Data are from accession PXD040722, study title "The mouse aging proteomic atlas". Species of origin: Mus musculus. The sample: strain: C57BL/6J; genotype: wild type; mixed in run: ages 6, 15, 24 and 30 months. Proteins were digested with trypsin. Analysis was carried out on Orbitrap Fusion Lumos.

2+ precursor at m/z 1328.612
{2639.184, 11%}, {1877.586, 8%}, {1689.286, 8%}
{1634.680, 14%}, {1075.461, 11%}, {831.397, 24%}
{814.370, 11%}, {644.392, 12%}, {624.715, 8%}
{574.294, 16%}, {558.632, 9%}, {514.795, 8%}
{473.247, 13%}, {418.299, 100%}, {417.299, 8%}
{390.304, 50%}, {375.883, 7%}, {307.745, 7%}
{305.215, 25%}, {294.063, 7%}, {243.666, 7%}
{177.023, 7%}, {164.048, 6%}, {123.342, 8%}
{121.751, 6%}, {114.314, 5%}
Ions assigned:
y4: 473.247
y5 +T: 574.294
y7 +QE: 831.397
y9 +ED: 1075.461
y14: 1634.680
b1 +[TMTpro]-L: 418.299
b3 +PE: 644.392
y7-NH3: 814.370
a1: 390.304
tag ion: 305.215
Best candidate: [TMTpro]-LPEYSQTAEEEEDQETPSRN
Probability: 0.90
PTMs: a TMTpro tag on the N-terminus | Molecular formula: C104[13C]7H171N27[15N]2O46 | Theoretical neutral mass: 2655.2109 Da | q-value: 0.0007 | Species: Mus musculus | Measured neutral mass: 2655.209 Da | Peptide ends: one end was not made by the enzyme